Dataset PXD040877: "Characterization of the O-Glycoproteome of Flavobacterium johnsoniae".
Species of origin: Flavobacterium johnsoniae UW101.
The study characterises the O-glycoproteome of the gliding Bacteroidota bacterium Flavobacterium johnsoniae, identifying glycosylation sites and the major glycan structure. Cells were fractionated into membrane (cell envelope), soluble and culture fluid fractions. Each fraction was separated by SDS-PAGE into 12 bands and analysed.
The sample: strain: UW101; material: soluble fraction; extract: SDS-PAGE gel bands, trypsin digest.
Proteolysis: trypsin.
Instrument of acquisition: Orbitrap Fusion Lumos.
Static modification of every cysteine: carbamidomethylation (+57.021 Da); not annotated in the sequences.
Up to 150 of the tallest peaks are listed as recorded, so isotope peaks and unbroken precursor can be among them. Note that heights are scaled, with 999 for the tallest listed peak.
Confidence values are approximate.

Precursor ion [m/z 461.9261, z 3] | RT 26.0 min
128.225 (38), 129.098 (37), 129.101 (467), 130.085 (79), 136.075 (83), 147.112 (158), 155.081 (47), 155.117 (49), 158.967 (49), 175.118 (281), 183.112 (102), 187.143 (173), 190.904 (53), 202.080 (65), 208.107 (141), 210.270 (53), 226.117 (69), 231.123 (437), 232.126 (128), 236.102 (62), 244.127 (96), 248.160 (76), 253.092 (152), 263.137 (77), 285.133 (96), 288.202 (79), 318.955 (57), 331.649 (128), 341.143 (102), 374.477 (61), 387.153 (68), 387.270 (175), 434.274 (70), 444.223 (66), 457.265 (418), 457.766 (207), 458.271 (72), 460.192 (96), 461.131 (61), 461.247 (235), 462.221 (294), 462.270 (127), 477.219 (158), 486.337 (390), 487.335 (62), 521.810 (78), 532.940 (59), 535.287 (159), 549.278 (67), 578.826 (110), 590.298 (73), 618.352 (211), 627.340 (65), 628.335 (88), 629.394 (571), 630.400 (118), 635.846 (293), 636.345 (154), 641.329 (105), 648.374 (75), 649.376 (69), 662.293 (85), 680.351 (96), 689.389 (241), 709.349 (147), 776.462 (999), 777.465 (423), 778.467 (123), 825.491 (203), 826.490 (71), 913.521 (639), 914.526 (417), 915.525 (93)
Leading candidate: INDKHFE(+14.02)VVIR (0.90)
Modifications: methylation on E7
Formula: C63H102N18O17
Monoisotopic mass: 1382.7670 Da
Mass error: -7.6 ppm
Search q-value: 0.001
Source protein: DNA-directed RNA polymerase subunit beta' (rpoC, A5FIJ4)
Position in protein: 1254-1264
Neutral mass: 1382.756 Da
Fragment assignments:
mz,ion
175.118,y1
244.127,int(DK)
285.133,int(HF)
288.202,y2
387.270,y3
457.265,y7 2+
457.766,y7 2+ isotope
458.271,y7 2+ 2nd isotope
486.337,y4
578.826,y9 2+
590.298,b5-H2O
629.394,y5
630.400,y5 isotope
635.846,y10 2+
636.345,y10 2+ isotope
776.462,y6
777.465,y6 isotope
778.467,y6 2nd isotope
913.521,y7
914.526,y7 isotope
915.525,y7 2nd isotope